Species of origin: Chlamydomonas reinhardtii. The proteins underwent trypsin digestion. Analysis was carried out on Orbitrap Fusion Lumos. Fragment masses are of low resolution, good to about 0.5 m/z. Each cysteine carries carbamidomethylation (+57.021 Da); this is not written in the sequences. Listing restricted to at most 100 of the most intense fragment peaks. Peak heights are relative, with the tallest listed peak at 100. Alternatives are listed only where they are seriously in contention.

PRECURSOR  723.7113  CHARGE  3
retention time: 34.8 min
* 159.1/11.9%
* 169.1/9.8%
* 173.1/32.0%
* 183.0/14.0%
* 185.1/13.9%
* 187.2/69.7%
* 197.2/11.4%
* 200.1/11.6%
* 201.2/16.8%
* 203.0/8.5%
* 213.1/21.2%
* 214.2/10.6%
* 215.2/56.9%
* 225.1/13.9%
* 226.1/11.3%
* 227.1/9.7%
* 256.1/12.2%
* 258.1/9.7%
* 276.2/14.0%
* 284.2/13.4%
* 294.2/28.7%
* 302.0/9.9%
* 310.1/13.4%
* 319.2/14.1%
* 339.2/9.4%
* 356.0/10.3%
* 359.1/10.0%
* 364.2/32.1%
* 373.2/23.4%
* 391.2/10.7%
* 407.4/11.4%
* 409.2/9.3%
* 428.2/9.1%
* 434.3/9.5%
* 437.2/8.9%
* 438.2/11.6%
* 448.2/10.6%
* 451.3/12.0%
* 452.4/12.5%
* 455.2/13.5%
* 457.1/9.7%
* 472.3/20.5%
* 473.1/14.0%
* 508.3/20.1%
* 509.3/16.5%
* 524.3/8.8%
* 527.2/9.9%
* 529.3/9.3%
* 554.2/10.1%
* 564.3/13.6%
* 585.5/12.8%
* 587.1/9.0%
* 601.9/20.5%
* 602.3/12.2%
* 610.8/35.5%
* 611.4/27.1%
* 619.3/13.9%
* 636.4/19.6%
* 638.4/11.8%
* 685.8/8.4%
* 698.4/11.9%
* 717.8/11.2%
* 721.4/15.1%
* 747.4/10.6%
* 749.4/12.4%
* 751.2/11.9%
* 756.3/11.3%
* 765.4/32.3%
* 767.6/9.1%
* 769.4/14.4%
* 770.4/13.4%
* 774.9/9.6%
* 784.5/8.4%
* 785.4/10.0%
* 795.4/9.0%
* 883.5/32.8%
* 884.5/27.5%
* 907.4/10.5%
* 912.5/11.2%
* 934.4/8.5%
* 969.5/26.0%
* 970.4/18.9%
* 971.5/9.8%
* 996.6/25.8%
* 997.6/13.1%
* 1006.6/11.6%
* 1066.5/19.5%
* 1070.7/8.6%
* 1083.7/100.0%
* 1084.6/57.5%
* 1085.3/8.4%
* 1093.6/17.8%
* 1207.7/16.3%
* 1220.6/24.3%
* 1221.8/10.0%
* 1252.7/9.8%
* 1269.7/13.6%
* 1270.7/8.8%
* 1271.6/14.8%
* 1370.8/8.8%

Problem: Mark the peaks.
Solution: [(294.2, "y2 +FK"), (407.4, "y3 +L"), (508.3, "y4 +T"), (636.4, "y5 +Q"), (765.4, "y6 +E"), (912.5, "y7 +F"), (969.5, "y8 +G"), (1083.7, "y9 +N"), (1269.7, "y11 +SV"), (934.4, "y17 2+"), (201.2, "b2 +VT"), (373.2, "b4 +TA"), (187.2, "b4 2+"), (767.6, "b15 2+"), (276.2, "y2-H2O"), (1066.5, "y9-NH3"), (284.2, "b3-H2O"), (769.4, "b8-H2O"), (883.5, "b9-NH3"), (173.1, "a2"), (717.8, "parent-H2O 3+"), (970.4, "y8 iso1"), (1084.6, "y9 iso1"), (1270.7, "y11 iso1")]

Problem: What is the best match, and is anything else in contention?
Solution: VTTATAQNLSVNGFEQTLFK - almost certain, 99%

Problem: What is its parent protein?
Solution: Small ribosomal subunit protein uS2c (rps2-1, O47027), residues 210 to 229; number of other genes with the same peptide: 1.

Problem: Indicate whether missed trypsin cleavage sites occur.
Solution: Zero.

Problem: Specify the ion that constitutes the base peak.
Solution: m/z 1083.7 is labelled y9, which refers to the last 9 residues (NGFEQTLFK), charge 1+.

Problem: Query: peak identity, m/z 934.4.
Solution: m/z 934.4 is labelled y17 2+, which refers to the last 17 residues (ATAQNLSVNGFEQTLFK), charge 2+.